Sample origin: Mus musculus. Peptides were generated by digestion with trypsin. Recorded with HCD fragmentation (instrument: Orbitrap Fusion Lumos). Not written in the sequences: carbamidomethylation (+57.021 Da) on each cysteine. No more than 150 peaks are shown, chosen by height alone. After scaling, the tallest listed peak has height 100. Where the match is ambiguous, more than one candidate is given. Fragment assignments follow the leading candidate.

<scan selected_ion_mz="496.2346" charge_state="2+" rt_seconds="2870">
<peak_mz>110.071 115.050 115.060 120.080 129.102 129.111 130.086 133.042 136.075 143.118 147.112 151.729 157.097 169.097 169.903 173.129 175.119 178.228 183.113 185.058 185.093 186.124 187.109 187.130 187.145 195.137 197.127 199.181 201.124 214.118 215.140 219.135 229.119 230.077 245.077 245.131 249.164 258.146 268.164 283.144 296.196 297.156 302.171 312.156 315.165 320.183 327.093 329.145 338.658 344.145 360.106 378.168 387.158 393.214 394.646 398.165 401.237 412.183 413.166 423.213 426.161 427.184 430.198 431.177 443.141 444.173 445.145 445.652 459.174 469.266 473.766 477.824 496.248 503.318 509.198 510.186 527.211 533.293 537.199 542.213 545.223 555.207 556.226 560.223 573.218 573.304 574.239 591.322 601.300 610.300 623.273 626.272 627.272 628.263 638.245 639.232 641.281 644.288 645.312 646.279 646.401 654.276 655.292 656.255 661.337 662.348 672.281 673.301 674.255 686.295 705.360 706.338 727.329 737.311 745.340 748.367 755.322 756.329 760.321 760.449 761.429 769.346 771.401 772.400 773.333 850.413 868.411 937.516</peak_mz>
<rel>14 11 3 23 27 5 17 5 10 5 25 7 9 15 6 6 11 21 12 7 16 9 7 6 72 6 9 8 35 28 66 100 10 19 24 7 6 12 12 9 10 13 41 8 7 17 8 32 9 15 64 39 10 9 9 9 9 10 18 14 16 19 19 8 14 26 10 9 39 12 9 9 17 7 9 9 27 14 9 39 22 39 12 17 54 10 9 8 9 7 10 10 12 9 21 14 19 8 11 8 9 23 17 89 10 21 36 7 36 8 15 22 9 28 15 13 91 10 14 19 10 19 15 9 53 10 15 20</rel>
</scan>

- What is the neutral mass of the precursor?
  Multiplying (m/z − 1.00728) by 2 gives a neutral mass of 990.455 Da.

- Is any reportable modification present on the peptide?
  No, none.

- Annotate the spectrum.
  219.135 (y2+ +LS), 320.183 (y3+ +T), 115.050 (b2+ +GG), 214.118 (b3+ +V), 329.145 (b4+ +D), 444.173 (b5+ +D), 573.218 (b6+ +E), 672.281 (b7+ +V), 773.333 (b8+ +T), 201.124 (y2-H2O+), 302.171 (y3-H2O+), 401.237 (y4-H2O+), 645.312 (y6-H2O+), 426.161 (b5-H2O+), 555.207 (b6-H2O+), 654.276 (b7-H2O+), 755.322 (b8-H2O+), 868.411 (b9-H2O+), 186.124 (a3+), 545.223 (a6+), 644.288 (a7+), 745.340 (a8+), 344.145 (int DEV), 360.106 (int DDE), 459.174 (int VDDE), 756.329 (b8-H2O+ isotope)

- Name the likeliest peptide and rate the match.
  GGVDDEVTLS
Conf.: 0.99